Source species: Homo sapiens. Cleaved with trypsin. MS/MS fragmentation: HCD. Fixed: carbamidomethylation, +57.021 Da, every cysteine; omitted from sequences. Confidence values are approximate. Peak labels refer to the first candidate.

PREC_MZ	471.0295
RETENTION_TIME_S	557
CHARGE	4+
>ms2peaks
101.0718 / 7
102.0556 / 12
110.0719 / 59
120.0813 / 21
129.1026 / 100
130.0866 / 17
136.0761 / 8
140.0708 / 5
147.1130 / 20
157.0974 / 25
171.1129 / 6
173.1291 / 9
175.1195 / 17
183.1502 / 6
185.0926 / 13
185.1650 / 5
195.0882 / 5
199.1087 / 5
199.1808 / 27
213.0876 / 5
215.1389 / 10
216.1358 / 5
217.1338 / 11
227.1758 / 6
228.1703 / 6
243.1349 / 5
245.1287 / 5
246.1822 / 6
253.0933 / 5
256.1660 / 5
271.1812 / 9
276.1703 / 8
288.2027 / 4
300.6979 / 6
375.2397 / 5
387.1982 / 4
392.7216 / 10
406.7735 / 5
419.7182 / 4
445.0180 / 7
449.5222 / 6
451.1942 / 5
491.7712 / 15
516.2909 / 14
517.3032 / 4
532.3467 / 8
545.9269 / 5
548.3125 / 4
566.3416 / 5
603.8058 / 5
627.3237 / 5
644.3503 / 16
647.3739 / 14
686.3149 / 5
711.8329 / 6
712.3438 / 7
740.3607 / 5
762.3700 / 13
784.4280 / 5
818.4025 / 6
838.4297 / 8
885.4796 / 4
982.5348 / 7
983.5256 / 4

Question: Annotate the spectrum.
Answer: 147.1130 -> y1; 246.1822 -> y2; 532.3467 -> y5; 647.3739 -> y6; 784.4280 -> y7; 392.7216 -> y7^2+; 885.4796 -> y8; 982.5348 -> y9; 491.7712 -> y9^2+; 548.3125 -> y10^2+; 566.3416 -> y15^3+; 185.0926 -> b2; 129.1026 -> y1-18; 130.0866 -> y1-17; 228.1703 -> y2-18; 157.0974 -> a2; 375.2397 -> int. FKV; 451.1942 -> int. PTHD; 110.0719 -> immonium H; 120.0813 -> immonium F

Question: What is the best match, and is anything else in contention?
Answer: SPFKVKVLPTHDASKVK [firm, 99%]

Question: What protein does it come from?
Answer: Filamin-A (FLNA, P21333), residues 1533 to 1549.

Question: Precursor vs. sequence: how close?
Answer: The calculated m/z comes out at 471.0294, for an error of +0.3 ppm.